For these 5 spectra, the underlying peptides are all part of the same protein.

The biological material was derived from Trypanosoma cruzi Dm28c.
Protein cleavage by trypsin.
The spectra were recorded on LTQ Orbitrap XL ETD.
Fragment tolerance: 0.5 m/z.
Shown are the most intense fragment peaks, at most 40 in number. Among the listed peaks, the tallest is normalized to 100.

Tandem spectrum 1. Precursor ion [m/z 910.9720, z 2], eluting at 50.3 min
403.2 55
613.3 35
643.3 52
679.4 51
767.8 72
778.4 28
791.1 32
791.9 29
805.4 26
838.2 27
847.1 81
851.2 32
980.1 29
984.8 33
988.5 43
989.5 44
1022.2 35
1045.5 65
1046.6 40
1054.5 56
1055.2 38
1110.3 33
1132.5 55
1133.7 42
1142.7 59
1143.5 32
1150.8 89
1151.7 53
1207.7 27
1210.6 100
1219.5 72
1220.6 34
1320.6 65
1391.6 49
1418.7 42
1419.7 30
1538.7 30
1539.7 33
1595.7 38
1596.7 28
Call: KPGFATSSGPIVFEPMR [0.99]
Ion assignments:
403.2 55 y3
613.3 35 n/a
643.3 52 n/a
679.4 51 y5
767.8 72 n/a
778.4 28 y6
791.1 32 n/a
791.9 29 n/a
805.4 26 a9
838.2 27 n/a
847.1 81 y16(2+)
851.2 32 n/a
980.1 29 n/a
984.8 33 n/a
988.5 43 y8
989.5 44 n/a
1022.2 35 n/a
1045.5 65 y9
1046.6 40 y9 iso1
1054.5 56 n/a
1055.2 38 n/a
1110.3 33 n/a
1132.5 55 y10
1133.7 42 y10 iso1
1142.7 59 b12
1143.5 32 b12 iso1
1150.8 89 n/a
1151.7 53 n/a
1207.7 27 n/a
1210.6 100 n/a
1219.5 72 y11
1220.6 34 y11 iso1
1320.6 65 y12
1391.6 49 y13
1418.7 42 b14
1419.7 30 b14 iso1
1538.7 30 y14
1539.7 33 y14 iso1
1595.7 38 y15
1596.7 28 y15 iso1

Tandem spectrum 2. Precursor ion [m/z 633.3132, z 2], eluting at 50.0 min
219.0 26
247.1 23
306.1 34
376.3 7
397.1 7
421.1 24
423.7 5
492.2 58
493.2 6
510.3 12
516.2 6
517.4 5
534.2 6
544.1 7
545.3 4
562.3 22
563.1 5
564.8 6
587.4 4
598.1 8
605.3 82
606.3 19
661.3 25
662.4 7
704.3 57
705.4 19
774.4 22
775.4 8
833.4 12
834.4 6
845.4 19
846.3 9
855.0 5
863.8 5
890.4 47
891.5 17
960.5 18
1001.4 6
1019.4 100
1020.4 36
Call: FVEGEVIADMR [0.99]
Ion assignments:
219.0 26 a2
247.1 23 b2
306.1 34 y2
376.3 7 b3
397.1 7 n/a
421.1 24 y3
423.7 5 n/a
492.2 58 y4
493.2 6 y4 iso1
510.3 12 y9(2+)
516.2 6 n/a
517.4 5 n/a
534.2 6 a5
544.1 7 b5-18
545.3 4 n/a
562.3 22 b5
563.1 5 b5 iso1
564.8 6 n/a
587.4 4 y5-18
598.1 8 n/a
605.3 82 y5
606.3 19 y5 iso1
661.3 25 b6
662.4 7 b6 iso1
704.3 57 y6
705.4 19 y6 iso1
774.4 22 b7
775.4 8 b7 iso1
833.4 12 y7
834.4 6 y7 iso1
845.4 19 b8
846.3 9 b8 iso1
855.0 5 n/a
863.8 5 n/a
890.4 47 y8
891.5 17 y8 iso1
960.5 18 b9
1001.4 6 y9-18
1019.4 100 y9
1020.4 36 y9 iso1

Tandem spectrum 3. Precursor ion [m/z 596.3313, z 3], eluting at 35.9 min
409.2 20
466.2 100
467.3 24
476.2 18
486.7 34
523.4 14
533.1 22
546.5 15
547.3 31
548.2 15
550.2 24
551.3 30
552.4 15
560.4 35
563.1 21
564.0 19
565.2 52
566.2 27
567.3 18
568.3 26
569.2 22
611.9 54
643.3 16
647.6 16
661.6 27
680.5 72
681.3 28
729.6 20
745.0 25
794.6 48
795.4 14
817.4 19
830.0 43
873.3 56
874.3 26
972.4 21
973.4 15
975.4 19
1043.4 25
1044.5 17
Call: KAVETLSQIHDVPPPR [0.99]
Ion assignments:
409.2 20 y7(2+)
466.2 100 y4
467.3 24 y4 iso1
476.2 18 n/a
486.7 34 n/a
523.4 14 n/a
533.1 22 n/a
546.5 15 n/a
547.3 31 y5-18
548.2 15 y5-18 iso1
550.2 24 n/a
551.3 30 n/a
552.4 15 n/a
560.4 35 n/a
563.1 21 n/a
564.0 19 n/a
565.2 52 y5
566.2 27 n/a
567.3 18 n/a
568.3 26 n/a
569.2 22 n/a
611.9 54 b11(2+)
643.3 16 n/a
647.6 16 n/a
661.6 27 b12(2+)
680.5 72 y6 or y12(2+)
681.3 28 n/a
729.6 20 n/a
745.0 25 y13(2+)
794.6 48 y14(2+)
795.4 14 n/a
817.4 19 y7
830.0 43 y15(2+)
873.3 56 n/a
874.3 26 n/a
972.4 21 n/a
973.4 15 n/a
975.4 19 n/a
1043.4 25 n/a
1044.5 17 n/a

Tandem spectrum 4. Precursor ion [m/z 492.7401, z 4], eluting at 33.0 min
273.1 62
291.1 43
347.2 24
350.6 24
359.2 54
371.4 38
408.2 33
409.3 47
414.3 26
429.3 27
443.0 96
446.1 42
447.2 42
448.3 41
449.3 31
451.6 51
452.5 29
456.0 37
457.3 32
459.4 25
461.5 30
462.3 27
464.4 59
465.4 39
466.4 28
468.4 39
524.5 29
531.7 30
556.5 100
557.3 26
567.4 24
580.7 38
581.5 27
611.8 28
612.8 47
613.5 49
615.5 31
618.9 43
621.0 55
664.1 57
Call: NNKEELEFM[+15.9949]HIAHPSR [0.99]
Ion assignments:
273.1 62 n/a
291.1 43 n/a
347.2 24 n/a
350.6 24 n/a
359.2 54 y3
371.4 38 n/a
408.2 33 n/a
409.3 47 n/a
414.3 26 y10(3+)
429.3 27 b7(2+)
443.0 96 n/a
446.1 42 n/a
447.2 42 n/a
448.3 41 n/a
449.3 31 n/a
451.6 51 n/a
452.5 29 n/a
456.0 37 n/a
457.3 32 n/a
459.4 25 n/a
461.5 30 n/a
462.3 27 n/a
464.4 59 n/a
465.4 39 n/a
466.4 28 n/a
468.4 39 n/a
524.5 29 n/a
531.7 30 n/a
556.5 100 y9(2+)
557.3 26 n/a
567.4 24 y5
580.7 38 n/a
581.5 27 n/a
611.8 28 y10-18(2+)
612.8 47 n/a
613.5 49 n/a
615.5 31 n/a
618.9 43 n/a
621.0 55 y10(2+)
664.1 57 n/a

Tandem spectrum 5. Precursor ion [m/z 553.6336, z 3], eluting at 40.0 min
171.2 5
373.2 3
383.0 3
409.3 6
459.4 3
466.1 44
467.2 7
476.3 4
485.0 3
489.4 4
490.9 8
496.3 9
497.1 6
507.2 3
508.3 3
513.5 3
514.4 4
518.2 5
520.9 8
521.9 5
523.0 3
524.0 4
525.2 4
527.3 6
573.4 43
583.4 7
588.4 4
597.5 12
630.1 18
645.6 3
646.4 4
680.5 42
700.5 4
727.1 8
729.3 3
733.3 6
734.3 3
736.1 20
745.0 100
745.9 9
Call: AVETLSQIHDVPPPR [0.99]
Ion assignments:
171.2 5 b2
373.2 3 n/a
383.0 3 n/a
409.3 6 y7(2+)
459.4 3 n/a
466.1 44 y8(2+) or y4
467.2 7 n/a
476.3 4 n/a
485.0 3 n/a
489.4 4 n/a
490.9 8 n/a
496.3 9 b5-18
497.1 6 n/a
507.2 3 n/a
508.3 3 n/a
513.5 3 n/a
514.4 4 b5
518.2 5 n/a
520.9 8 y9-18(2+)
521.9 5 n/a
523.0 3 n/a
524.0 4 n/a
525.2 4 n/a
527.3 6 n/a
573.4 43 y10(2+)
583.4 7 b6-18
588.4 4 n/a
597.5 12 b11(2+)
630.1 18 y11(2+)
645.6 3 n/a
646.4 4 n/a
680.5 42 y6 or y12(2+)
700.5 4 n/a
727.1 8 n/a
729.3 3 n/a
733.3 6 n/a
734.3 3 n/a
736.1 20 y13-18(2+)
745.0 100 y13(2+)
745.9 9 n/a

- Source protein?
  Aminoglycoside phosphotransferase domain-containing protein (TCDM_08893, V5BFW1).

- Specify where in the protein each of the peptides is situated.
  NNKEELEFMHIAHPSR (110-125), KPGFATSSGPIVFEPMR (436-452), FVEGEVIADMR (526-536), KAVETLSQIHDVPPPR (566-581), AVETLSQIHDVPPPR (567-581).

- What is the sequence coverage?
  60 of the 826 residues, or 7%.